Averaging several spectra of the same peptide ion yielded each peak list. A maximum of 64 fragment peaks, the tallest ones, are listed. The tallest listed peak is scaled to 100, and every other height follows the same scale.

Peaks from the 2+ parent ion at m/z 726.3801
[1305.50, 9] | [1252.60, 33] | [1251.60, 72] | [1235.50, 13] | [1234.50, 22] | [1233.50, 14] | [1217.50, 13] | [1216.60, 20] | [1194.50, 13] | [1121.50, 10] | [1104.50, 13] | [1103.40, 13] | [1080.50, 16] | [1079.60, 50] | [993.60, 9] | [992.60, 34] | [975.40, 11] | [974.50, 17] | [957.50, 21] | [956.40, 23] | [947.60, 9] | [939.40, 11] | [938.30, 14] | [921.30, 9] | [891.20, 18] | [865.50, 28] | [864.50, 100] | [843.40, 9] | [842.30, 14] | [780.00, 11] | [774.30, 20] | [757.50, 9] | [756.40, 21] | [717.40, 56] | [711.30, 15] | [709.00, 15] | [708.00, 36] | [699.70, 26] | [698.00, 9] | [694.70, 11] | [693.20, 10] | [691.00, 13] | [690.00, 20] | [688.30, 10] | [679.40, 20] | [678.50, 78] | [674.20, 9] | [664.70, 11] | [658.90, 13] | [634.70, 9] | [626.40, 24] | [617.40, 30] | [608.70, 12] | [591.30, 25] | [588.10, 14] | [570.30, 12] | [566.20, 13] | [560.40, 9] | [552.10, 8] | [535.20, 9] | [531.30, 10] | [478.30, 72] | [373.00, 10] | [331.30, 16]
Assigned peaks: y3 (331.30); y4 (478.30); b6-H2O (570.30); y5 (591.30); y11-H2O++ (617.40); y11++ (626.40); y6 (678.50); y6 isotope (679.40); parent-H2O++ (717.40); b7-H2O (756.40); b7-H2O isotope (757.50); b7 (774.30); y7 (864.50); y7 isotope (865.50); b9-H2O (956.40); b9 (974.50); b9 isotope (975.40); y8 (992.60); y8 isotope (993.60); y9 (1079.60); y9 isotope (1080.50); b10 (1121.50); y10 (1194.50); b11-H2O (1216.60); b11-H2O isotope (1217.50); y11 (1251.60); y11 isotope (1252.60); b12 (1305.50)
Candidates:
  SLGDSQWSIFIAK, 0.99
Monoisotopic mass: 1450.7456 Da | Matched intensity: 64% | Source protein: Uncharacterized helicase C694.02 (SPAC694.02, Q9P7T8) | Location: 121-133 | Order taken from the database: S1-L2, I11-A12

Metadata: Origin (species): Schizosaccharomyces pombe. Fragmented using CID. Fragment m/z values are accurate only to about 0.5.